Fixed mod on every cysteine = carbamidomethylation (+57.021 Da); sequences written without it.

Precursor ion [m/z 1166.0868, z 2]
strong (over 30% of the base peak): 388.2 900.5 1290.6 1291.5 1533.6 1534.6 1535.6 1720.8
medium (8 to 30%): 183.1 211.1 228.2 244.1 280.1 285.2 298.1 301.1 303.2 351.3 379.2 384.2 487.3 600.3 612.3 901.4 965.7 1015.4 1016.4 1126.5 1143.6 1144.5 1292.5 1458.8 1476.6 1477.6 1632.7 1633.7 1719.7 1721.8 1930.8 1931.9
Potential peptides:
1. VSGSAPISVGWFQDGNEIVSGPK (99%)
Modifications: none
Molecular formula: C104H159N27O34
Monoisotopic mass: 2330.1543 Da
Error: +2.0 ppm
Share of listed intensity explained: 51%
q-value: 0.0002
Protein: Titin (TTN, Q8WZ42)
Protein positions: 7691-7713
Organism: Homo sapiens
Residues whose order the peaks leave open: V1-A5, P6-I7, G15-E17, G21-K23
Explained peaks: 301.1 (y3+ +GPK), 388.2 (y4+ +S), 487.3 (y5+ +V), 600.3 (y6+ +I), 900.5 (y9+ +GNE), 1015.4 (y10+ +D), 1143.6 (y11+ +Q), 1290.6 (y12+ +F), 1476.6 (y13+ +W), 1533.6 (y14+ +G), 1632.7 (y15+ +V), 1719.7 (y16+ +S), 965.7 (y18++ +PI), 612.3 (b7+), 1126.5 (y11-NH3+), 1458.8 (y13-H2O+), 384.2 (b5-H2O+), 303.2 (a4+), 244.1 (b3+ or y2+), 901.4 (y9+ isotope), 1144.5 (y11+ isotope), 1633.7 (y15+ isotope)

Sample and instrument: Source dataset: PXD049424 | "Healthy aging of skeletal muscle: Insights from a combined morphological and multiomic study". The biological material was derived from Homo sapiens. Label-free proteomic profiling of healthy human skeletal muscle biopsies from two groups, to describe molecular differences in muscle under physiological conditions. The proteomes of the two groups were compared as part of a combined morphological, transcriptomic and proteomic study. The digesting enzyme was trypsin. The instrument in this experiment was Orbitrap Fusion Lumos; ions were fragmented by HCD. Fragment tolerance: 0.5 m/z.